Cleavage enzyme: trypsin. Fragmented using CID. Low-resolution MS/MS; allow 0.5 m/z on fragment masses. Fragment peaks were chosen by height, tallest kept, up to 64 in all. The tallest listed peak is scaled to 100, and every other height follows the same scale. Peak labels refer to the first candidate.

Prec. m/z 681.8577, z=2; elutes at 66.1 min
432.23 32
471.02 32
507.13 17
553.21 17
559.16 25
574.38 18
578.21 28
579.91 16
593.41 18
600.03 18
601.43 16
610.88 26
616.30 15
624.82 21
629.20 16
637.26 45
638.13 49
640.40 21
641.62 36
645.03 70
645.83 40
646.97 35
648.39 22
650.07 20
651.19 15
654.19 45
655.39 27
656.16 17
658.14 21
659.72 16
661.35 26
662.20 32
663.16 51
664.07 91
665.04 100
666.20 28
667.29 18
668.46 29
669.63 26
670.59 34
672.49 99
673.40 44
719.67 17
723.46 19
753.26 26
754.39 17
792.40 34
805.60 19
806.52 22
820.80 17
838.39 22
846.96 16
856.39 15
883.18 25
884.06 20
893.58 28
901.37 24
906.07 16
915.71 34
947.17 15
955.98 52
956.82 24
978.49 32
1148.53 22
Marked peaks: 507.13 is y4; 578.21 is y5 +A; 792.40 is y7 +DV; 978.49 is y8 +W; 1148.53 is y10 +GL; 856.39 is b8; 553.21 is b5-18; 838.39 is b8-18
Ranking:
1) TLGLWDVAC[Carbamidomethyl]TVK (very likely, 90%)
Mods: carbamidomethylation on C9 | Elemental formula: C61H99N15O18S | Monoisotopic mass: 1361.7013 Da | Bond coverage: 5 of 11 | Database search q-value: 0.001 | Precursor neutral mass: 1361.701 Da | Order not shown by the fragments: T1-L2, G3-L4, D6-V7, C9-K12